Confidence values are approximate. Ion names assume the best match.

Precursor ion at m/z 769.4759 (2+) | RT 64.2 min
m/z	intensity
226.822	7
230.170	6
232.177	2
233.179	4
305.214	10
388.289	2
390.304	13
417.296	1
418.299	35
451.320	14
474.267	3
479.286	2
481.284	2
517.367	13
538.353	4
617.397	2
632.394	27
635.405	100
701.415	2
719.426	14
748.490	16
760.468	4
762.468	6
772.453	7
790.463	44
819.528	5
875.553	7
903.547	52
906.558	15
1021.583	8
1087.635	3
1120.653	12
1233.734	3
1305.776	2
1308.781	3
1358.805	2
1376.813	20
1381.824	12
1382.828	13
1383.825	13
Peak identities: 305.214 -> tag ion, 390.304 -> a1, 418.299 -> b1, 451.320 -> y1, 517.367 -> b2, 538.353 -> y2, 617.397 -> y3-H2O, 632.394 -> b3, 635.405 -> y3, 701.415 -> b4-H2O, 719.426 -> b4, 748.490 -> y4, 760.468 -> parent-H2O^2+, 762.468 -> a5, 772.453 -> b5-H2O, 790.463 -> b5, 819.528 -> y5, 875.553 -> a6, 903.547 -> b6, 906.558 -> y6, 1021.583 -> y7, 1087.635 -> b8, 1120.653 -> y8
Peptide call: [+304.2071]-IVDSALPSK[+304.2071] (99%)
Calculated mass: 1536.9372 Da
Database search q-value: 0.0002
Protein: D-alanine--D-alanine ligase (ddl, Q6MQ94)
Position in protein: 65-73
Species: Bdellovibrio bacteriovorus
Measured neutral mass: 1536.937 Da
Residues the ladder does not order: none

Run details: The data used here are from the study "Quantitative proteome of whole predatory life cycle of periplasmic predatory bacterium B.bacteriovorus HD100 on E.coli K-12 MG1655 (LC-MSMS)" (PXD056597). organism=Bdellovibrio bacteriovorus HD100. Experimental condition: strain: HD100 and K-12 MG1655; material: cell pellet; genotype: wild type; medium: Ca/HEPES buffer. Digestion of the proteins employed trypsin. The instrument in this experiment was Orbitrap Fusion Lumos.